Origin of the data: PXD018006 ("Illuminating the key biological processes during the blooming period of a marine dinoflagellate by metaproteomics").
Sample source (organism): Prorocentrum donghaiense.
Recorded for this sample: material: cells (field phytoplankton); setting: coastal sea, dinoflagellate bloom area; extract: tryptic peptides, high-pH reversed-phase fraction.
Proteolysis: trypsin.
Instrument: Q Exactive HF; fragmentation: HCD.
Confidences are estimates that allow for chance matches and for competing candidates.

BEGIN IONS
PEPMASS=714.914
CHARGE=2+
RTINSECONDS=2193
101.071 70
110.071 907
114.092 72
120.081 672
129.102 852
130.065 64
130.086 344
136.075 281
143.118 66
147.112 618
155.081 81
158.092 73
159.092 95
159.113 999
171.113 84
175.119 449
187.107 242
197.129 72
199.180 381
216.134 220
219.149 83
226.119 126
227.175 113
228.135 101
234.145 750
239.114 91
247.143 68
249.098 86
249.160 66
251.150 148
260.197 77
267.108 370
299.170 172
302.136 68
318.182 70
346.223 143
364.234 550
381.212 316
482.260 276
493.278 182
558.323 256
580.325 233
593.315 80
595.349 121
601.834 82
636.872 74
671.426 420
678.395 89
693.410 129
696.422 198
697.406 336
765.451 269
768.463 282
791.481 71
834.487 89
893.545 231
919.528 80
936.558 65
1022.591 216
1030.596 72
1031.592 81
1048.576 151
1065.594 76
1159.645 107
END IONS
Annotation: 147.11 = y1, 234.15 = y2, 381.21 = y3, 482.26 = y4, 595.35 = y5, 765.45 = y7, 936.56 = y8, 1065.59 = y9, 601.83 = y10++, 227.18 = b2, 364.23 = b3, 493.28 = b4, 834.49 = b7, 129.10 = y1-H2O, 130.09 = y1-NH3, 216.13 = y2-H2O, 919.53 = y8-NH3, 1048.58 = y9-NH3, 593.32 = y10-NH3++, 346.22 = b3-H2O, 1030.60 = b9-H2O, 1031.59 = b9-NH3, 199.18 = a2, 143.12 = int GL-CO, 171.11 = int GL, 239.11 = int HE-CO, 249.10 = int HE-H2O, 251.15 = int LH, 267.11 = int HE, 110.07 = imm. H, 120.08 = imm. F
ID: LLHEK(+43.01)GLLTFSK
Match confidence: fairly high, 90%
Formula: C66H109N17O18
Bond coverage: 9 of 11
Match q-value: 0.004
Protein match: 40S ribosomal protein S21 (PCOR1329_LOCUS7195, A0ABN9Q2L2)